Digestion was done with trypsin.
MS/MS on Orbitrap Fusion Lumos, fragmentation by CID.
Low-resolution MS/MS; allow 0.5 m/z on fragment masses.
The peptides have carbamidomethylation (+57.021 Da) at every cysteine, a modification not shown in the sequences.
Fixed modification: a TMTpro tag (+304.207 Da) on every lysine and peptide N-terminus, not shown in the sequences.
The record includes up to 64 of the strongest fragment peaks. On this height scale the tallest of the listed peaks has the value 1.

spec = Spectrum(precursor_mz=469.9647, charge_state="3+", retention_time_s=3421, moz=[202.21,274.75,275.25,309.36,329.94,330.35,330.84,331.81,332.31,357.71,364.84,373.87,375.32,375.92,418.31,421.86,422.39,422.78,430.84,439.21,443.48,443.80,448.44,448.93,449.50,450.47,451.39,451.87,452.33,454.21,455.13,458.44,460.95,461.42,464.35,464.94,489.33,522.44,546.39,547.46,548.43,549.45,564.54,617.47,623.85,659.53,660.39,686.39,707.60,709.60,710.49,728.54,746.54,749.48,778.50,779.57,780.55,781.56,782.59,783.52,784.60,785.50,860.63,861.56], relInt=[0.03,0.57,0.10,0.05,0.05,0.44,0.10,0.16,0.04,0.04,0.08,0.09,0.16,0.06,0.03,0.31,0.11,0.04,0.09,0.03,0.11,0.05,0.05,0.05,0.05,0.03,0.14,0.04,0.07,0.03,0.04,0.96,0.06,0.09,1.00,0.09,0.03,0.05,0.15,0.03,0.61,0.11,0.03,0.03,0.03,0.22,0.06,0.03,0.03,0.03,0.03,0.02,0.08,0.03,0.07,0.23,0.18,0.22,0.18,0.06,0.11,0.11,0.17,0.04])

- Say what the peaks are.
  274.75  y2²⁺
330.35  b3²⁺
331.81  y3²⁺
373.87  b4²⁺
375.32  y4²⁺
421.86  b5-H2O²⁺
430.84  b5²⁺
451.39  y1
464.35  precursor-H2O³⁺
546.39  b2
547.46  b2 13C
548.43  y2
549.45  y2 13C
659.53  b3
660.39  b3 13C
728.54  b4-H2O
746.54  b4
749.48  y4
860.63  b5
861.56  b5 13C

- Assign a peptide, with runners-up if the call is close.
  QILSNPK
Confidence: very high